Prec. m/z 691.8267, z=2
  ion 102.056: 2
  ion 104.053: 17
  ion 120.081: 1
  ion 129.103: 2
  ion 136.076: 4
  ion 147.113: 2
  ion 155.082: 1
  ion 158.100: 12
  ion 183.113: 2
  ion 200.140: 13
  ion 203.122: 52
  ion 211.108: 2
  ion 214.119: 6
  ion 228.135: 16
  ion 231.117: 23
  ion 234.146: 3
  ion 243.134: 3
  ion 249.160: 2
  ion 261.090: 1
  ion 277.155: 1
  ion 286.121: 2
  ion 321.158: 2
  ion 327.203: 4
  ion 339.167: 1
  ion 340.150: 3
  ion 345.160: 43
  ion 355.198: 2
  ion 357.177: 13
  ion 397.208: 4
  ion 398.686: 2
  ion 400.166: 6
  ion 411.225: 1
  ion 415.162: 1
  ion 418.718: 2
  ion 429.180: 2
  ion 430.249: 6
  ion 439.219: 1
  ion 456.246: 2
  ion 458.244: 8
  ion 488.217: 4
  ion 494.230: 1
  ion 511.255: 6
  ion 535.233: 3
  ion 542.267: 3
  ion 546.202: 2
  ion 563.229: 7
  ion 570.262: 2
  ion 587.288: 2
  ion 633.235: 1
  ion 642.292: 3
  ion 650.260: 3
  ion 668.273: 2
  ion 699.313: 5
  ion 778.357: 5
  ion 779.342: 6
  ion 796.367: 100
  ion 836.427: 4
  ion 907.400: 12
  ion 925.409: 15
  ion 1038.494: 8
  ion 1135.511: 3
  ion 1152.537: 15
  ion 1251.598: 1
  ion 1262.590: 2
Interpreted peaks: 147.113 = y1, 234.146 = y2, 397.208 = y3, 511.255 = y4, 642.292 = y5, 699.313 = y6, 796.367 = y7, 398.686 = y7^2+, 925.409 = y8, 1038.494 = y9, 1152.537 = y10, 1251.598 = y11, 231.117 = b2, 345.160 = b3, 458.244 = b4, 587.288 = b5, 129.103 = y1-18, 494.230 = y4-17, 778.357 = y7-18, 779.342 = y7-17, 907.400 = y8-18, 1135.511 = y10-17, 570.262 = b5-17, 203.122 = a2, 430.249 = a4, 155.082 = internal-PG, 200.140 = internal-NL-28, 214.119 = internal-VN, 228.135 = internal-NL, 243.134 = internal-LE, 286.121 = internal-PGM, 327.203 = internal-VNL, 339.167 = internal-NLE-18, 357.177 = internal-NLE, 400.166 = internal-PGMN, 415.162 = internal-EPGM, 456.246 = internal-VNLE, 563.229 = internal-PGMNY, 650.260 = internal-PGMNYS, 102.056 = imm E, 104.053 = imm M, 136.076 = imm Y
Leading candidate: MVNLEPGMNYSK - 99%
Modified residues: none; Elemental formula: C59H95N15O19S2; Calculated monoisotopic mass: 1381.6370 Da; Precursor error: +1.3 ppm; Matched intensity: 88%; Bonds covered: 11 of 11; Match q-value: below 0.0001; Source protein: Penicillin-binding protein 1B (mrcB, A0A6L9JU33); Precursor neutral mass: 1381.639 Da; Residues the ladder does not order: none

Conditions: Source species: Photorhabdus laumondii. Digest: trypsin. Run on Q Exactive.